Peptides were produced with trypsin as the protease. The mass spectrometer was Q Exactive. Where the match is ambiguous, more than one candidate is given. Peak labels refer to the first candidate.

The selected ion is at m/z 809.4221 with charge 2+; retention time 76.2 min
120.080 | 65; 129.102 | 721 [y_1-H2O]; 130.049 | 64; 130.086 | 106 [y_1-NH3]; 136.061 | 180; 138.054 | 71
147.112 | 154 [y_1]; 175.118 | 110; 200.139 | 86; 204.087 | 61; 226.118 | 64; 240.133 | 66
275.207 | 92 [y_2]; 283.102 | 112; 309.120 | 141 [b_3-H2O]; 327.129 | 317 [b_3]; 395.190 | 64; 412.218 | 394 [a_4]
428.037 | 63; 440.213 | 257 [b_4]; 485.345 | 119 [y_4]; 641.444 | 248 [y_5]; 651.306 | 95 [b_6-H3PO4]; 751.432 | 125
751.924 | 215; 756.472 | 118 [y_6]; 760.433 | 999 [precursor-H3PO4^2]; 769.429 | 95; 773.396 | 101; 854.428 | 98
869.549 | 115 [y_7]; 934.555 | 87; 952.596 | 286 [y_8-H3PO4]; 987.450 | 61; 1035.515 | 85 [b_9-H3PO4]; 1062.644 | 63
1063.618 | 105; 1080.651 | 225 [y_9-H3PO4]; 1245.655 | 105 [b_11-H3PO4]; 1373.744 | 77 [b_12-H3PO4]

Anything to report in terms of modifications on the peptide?
The answer is yes: cyclisation to pyroglutamate on the N-terminus and phosphorylation on T6.

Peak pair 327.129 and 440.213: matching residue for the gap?
gap=113.084; residue=leucine or isoleucine (L/I); residue mass=113.084

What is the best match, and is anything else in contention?
(pyro)-QTNIQT(ph)LDRPIKK (very strong)

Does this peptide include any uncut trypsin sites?
Missed sites: 1, after K12.

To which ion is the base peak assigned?
The ion precursor-H3PO4^2 gives the peak at m/z 760.433; it corresponds to the whole peptide after loss of phosphoric acid.

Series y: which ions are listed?
y1, y2, y4, y5, y6 and y7.

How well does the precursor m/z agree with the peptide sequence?
The computed m/z is 809.4216; the error is therefore +0.6 ppm.